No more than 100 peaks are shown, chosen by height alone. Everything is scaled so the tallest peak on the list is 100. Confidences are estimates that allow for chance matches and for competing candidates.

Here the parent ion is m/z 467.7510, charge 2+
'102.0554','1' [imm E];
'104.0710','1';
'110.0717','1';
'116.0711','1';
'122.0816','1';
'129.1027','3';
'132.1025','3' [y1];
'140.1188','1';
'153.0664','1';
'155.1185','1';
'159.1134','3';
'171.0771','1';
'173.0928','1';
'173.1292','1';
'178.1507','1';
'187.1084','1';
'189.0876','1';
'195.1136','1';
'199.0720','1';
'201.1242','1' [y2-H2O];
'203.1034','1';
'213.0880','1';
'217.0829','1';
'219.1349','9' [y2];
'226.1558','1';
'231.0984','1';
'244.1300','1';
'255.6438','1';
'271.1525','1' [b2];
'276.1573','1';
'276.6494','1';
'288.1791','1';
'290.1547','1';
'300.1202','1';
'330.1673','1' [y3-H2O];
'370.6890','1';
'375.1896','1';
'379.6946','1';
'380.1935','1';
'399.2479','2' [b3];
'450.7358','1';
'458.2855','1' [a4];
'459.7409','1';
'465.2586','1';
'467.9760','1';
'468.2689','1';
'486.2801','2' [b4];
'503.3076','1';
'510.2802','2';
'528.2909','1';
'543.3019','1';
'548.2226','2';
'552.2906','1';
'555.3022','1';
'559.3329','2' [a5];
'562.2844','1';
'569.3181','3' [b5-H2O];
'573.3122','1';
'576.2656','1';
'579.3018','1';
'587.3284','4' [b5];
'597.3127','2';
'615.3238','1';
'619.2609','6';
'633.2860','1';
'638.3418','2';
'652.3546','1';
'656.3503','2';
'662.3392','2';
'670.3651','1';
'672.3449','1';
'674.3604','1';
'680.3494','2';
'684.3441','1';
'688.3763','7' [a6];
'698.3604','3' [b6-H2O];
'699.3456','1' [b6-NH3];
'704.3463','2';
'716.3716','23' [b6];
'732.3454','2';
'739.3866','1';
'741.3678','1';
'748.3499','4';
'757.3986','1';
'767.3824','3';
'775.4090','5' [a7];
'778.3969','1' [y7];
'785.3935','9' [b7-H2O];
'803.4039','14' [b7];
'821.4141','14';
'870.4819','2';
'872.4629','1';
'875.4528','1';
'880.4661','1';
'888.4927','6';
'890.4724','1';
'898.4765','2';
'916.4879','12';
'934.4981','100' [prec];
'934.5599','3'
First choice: RNKSTESL
How sure: 0.99
Other possibilities: none in contention
Modified residues: none
Elemental formula: C37H67N13O15
Monoisotopic mass: 933.4880 Da
Mass error: -0.5 ppm
Share of listed intensity explained: 63%
Bond coverage: 7 of 7
Source protein: Large ribosomal subunit protein eL13 (RPL13, P26373)
Position in protein: 103-110
Organism: Homo sapiens
Precursor neutral mass: 933.487 Da

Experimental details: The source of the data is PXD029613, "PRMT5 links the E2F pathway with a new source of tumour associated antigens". Source species: Homo sapiens. Sample details: strain: HCT116; material: colon cancer cells. Peptides analyzed as is, no protease digest. Instrument for these spectra: Orbitrap Fusion Lumos.